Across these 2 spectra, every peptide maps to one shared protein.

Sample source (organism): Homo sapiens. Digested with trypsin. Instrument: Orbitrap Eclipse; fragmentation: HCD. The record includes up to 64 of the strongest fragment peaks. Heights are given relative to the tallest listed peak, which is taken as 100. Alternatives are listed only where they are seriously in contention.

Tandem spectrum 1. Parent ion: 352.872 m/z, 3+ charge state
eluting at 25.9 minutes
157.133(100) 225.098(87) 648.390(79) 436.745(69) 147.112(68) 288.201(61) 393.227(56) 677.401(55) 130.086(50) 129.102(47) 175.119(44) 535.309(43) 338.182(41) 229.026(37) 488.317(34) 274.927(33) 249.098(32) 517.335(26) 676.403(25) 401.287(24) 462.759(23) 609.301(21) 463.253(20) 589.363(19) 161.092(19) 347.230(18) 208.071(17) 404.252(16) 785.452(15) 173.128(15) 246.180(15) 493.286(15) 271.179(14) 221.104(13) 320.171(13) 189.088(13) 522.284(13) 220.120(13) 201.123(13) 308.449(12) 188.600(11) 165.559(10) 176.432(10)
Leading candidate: ALSHLSTTVK
Estimated confidence: confident, 99%
Competing matches: none close
Fragment assignments:
y1+ 147.112
y2+ 246.180
y3+ 347.230
y5+ 535.309
y6+ 648.390
y7+ 785.452
y7++ 393.227
y8++ 436.745
y9++ 493.286
y1-H2O+ 129.102
y1-NH3+ 130.086
a2+ 157.133
LSH-H2O internal 320.171
LSH internal 338.182

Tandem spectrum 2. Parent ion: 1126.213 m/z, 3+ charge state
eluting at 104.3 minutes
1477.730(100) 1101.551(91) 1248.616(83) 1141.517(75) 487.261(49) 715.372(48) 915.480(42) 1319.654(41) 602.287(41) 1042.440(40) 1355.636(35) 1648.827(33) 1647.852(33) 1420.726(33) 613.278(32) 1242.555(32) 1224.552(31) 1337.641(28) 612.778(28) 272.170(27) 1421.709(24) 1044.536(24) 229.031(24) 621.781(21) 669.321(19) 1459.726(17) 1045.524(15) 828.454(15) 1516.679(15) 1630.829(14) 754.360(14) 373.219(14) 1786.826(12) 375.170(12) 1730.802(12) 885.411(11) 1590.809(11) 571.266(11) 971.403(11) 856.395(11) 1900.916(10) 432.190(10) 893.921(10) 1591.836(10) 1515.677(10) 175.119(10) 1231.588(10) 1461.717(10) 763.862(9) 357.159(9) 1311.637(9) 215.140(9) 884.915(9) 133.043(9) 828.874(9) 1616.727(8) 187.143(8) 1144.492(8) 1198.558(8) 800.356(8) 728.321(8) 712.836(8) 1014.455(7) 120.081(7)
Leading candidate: VSETSSHQDAVTIC(+57.02)TLGIGTAFGESILDNTPR
Estimated confidence: confident, 99%
Competing matches: none close
Fragment assignments:
y1+ 175.119
y2+ 272.170
y3+ 373.219
y4+ 487.261
y5+ 602.287
y6+ 715.372
y7+ 828.454
y8+ 915.480
y9+ 1044.536
y10+ 1101.551
y11+ 1248.616
y12+ 1319.654
y14+ 1477.730
y15+ 1590.809
y16+ 1647.852
b7+ 728.321
b9+ 971.403
b10+ 1042.440
b11+ 1141.517
b11++ 571.266
b12+ 1242.555
b12++ 621.781
b13+ 1355.636
b14+ 1515.677
b15+ 1616.727
b17+ 1786.826
b17++ 893.921
b24++ 1231.588
y14-H2O+ 1459.726
b12-H2O+ 1224.552
b12-H2O++ 612.778
b12-NH3++ 613.278
b13-H2O+ 1337.641
b13-H2O++ 669.321
b15-NH3++ 800.356
b17-H2O++ 884.915
b17-NH3++ 885.411
TI-CO internal 187.143
TI internal 215.140
TIC(+57.02)-H2O internal 357.159
TIC(+57.02) internal 375.170
C(+57.02)TLG internal 432.190
immonium F 120.081
immonium C(cam) 133.043
b14+ iso1 1516.679

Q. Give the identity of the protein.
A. Rap guanine nucleotide exchange factor 4 (RAPGEF4, Q8WZA2).

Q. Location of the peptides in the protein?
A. VSETSSHQDAVTICTLGIGTAFGESILDNTPR (92-123), ALSHLSTTVK (356-365).

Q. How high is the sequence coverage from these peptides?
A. 42 of the 1011 residues, or 4%.